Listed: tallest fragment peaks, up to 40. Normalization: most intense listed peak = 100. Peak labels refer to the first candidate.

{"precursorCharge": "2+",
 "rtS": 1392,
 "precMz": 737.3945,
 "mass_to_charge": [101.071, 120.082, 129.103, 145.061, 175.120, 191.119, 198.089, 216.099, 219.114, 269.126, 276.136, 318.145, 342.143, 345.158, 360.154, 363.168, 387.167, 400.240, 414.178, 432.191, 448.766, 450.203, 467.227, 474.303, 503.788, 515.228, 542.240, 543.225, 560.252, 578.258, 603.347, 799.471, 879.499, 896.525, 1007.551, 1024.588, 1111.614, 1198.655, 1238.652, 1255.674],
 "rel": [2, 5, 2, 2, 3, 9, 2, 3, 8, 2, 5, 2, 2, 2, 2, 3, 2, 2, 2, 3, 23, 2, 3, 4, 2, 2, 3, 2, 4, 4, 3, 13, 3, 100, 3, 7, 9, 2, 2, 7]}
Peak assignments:
175.120: y1 +R
474.303: y4 +TVV
603.347: y5 +E
799.471: y7 +PV
400.240: y7^2+
896.525: y8 +P
448.766: y8^2+
1024.588: y9 +Q
1111.614: y10 +S
1198.655: y11 +S
1255.674: y12 +G
219.114: b2 +AF
276.136: b3 +G
363.168: b4 +S
450.203: b5 +S
578.258: b6 +Q
879.499: y8-17
1007.551: y9-17
503.788: y9-18^2+
1238.652: y12-17
345.158: b4-18
432.191: b5-18
560.252: b6-18
191.119: a2
145.061: GS internal
198.089: SQ-18 internal
216.099: SQ internal
360.154: GSSQ internal
101.071: Q immonium
120.082: F immonium
Best hit: AFGSSQPPVETVVR [99%]
PTMs: none | Mass error: +8.2 ppm | Backbone bonds with an ion: 9 of 13 | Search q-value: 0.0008 | Residues the ladder does not order: A1-F2, P8-V9, T11-V13

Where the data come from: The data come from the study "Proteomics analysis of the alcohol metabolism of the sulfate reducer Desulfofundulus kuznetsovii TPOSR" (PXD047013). The sample is from Desulfofundulus sp. TPOSR. The sample: strain: TPOSR (DSM 110707); genome: GCF_011393055.1; material: cells; treatment: methanol (20 mM) as electron donor; time: mid-exponential phase. The peptides result from digestion with trypsin. Fragmentation by HCD; spectra measured on Orbitrap Exploris 480.